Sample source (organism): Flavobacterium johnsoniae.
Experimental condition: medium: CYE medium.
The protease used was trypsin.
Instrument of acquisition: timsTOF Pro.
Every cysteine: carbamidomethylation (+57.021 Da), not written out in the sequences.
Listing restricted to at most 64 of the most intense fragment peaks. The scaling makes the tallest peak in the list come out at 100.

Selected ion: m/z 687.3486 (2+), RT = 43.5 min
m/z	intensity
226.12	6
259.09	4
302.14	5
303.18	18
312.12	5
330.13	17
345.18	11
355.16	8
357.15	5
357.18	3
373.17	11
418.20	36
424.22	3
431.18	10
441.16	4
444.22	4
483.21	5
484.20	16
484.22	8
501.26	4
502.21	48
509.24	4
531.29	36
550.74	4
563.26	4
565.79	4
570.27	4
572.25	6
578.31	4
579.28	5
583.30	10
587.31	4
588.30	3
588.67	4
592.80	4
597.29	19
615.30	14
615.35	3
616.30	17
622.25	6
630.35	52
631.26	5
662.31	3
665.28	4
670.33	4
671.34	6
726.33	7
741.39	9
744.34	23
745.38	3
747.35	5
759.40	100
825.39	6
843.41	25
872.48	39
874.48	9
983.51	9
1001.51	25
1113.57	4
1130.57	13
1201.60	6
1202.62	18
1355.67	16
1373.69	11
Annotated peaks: 303.18 y2, 418.20 y3, 531.29 y4, 630.35 y5, 759.40 y6, 872.48 y7, 1001.51 y8, 501.26 y8^2, 1130.57 y9, 565.79 y9^2, 1201.60 y10, 373.17 b4, 502.21 b5, 615.30 b6, 744.34 b7, 843.41 b8, 741.39 y6-H2O, 983.51 y8-H2O, 592.80 y10-NH3^2, 226.12 b3-H2O, 355.16 b4-H2O, 484.20 b5-H2O, 597.29 b6-H2O, 726.33 b7-H2O, 825.39 b8-H2O, 345.18 a4, 1373.69 precursor, 312.12 int AEE-H2O, 330.13 int AEE, 431.18 int TAEE
Possible identities:
  ATAEEIEVIDQR 99%
Molecular formula: C57H96N16O23
Calculated mass: 1372.6834 Da
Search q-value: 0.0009
Protein: Pyruvate dehydrogenase E1 component subunit alpha (pdhA, A0A1M5GET3)
Position in protein: 281-292
Termini: one end was not made by the enzyme
Order not fixed by the main ion series: A1-T2, Q11-R12